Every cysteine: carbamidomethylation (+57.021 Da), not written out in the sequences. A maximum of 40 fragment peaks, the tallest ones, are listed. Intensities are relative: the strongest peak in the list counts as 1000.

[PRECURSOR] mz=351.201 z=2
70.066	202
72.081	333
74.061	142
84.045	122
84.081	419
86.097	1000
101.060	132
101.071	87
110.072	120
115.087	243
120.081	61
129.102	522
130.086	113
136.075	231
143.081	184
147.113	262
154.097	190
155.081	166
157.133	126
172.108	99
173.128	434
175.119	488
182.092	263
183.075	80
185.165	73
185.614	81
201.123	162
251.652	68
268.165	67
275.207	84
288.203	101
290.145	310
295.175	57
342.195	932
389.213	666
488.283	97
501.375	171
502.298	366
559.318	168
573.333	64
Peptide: AAAAELR [90%]
PTMs: none
Calculated monoisotopic mass: 700.3868 Da
Share of listed intensity explained: 35%
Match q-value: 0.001
Residues whose order the peaks leave open: A4-E5
Identified fragments: 86.097 immonium L/I, 342.195 prec-H2O++, 175.119 y1, 115.087 a2, 143.081 b2, 559.318 y5, 84.045 immonium E-H2O, 288.203 y2, 488.283 y4

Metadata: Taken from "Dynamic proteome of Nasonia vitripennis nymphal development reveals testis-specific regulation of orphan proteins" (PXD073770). Sample origin: Nasonia vitripennis. Enzyme: trypsin. What were the spectra measured on? Q Exactive HF.